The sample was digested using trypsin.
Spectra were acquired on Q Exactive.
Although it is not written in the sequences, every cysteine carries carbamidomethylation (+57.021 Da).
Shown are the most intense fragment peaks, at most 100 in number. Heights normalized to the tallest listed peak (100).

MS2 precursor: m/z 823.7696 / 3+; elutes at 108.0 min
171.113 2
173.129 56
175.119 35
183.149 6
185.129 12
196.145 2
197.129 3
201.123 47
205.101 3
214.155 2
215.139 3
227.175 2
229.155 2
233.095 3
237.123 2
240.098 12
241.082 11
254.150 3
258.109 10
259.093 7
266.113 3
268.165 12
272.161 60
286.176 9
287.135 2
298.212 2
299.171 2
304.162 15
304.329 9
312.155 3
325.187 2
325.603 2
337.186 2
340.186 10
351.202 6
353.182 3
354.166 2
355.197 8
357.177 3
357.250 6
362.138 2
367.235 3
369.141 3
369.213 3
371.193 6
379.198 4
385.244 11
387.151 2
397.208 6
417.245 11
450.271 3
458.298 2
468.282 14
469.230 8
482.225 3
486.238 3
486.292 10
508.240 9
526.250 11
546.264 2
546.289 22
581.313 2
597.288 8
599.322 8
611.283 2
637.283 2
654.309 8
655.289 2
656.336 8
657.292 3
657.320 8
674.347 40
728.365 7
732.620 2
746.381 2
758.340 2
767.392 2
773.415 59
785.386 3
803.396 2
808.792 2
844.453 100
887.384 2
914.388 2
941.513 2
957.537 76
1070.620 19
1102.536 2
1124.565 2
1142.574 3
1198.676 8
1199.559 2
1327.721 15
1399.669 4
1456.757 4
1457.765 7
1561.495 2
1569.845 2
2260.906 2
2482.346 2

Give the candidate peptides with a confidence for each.
SIALTMEGPLEEQLLAVQELER - 99%

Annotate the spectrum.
{"internal-AV": 171.113, "a2": 173.129, "y1": 175.119, "internal-IA": 185.129, "internal-LT-H2O": 197.129, "b2": 201.123, "internal-TM-CO": 205.101, "internal-LT": 215.139, "internal-LL": 227.175, "internal-TM": 233.095, "internal-EQ-H2O": 240.098, "internal-EE-H2O": 241.082, "b3-H2O": 254.150, "internal-EQ": 258.109, "internal-EE": 259.093, "internal-GPL": 268.165, "b3": 272.161, "internal-ALT": 286.176, "y2-NH3": 287.135, "internal-IAL": 298.212, "internal-AVQ": 299.171, "y2": 304.162, "internal-PLE": 340.186, "internal-EQL-H2O": 353.182, "internal-VQE": 357.177, "a4": 357.250, "internal-TME": 362.138, "b4-H2O": 367.235, "internal-EEQ-H2O": 369.141, "internal-EQL": 371.193, "b4": 385.244, "internal-EEQ": 387.151, "internal-EGPL": 397.208, "y3": 417.245, "a5": 458.298, "b5-H2O": 468.282, "internal-PLEE": 469.230, "b5": 486.292, "y4": 546.289, "internal-PLEEQ": 597.288, "b6-H2O": 599.322, "y5-H2O": 656.336, "y5-NH3": 657.320, "y5": 674.347, "b7-H2O": 728.365, "b7": 746.381, "y6": 773.415, "b8-H2O": 785.386, "b8": 803.396, "y7": 844.453, "y8": 957.537, "y9": 1070.620, "b11-H2O": 1124.565, "b11": 1142.574, "y10": 1198.676, "y11": 1327.721, "b13": 1399.669, "y12": 1456.757, "y12 isotope": 1457.765, "y13": 1569.845}

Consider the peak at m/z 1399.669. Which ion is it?
The peak at m/z 1399.669 belongs to b13, i.e. the first 13 residues (SIALTMEGPLEEQ), charge 1+.

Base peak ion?
m/z 844.453 is assigned as y7, that is, the last 7 residues (AVQELER), charge 1+.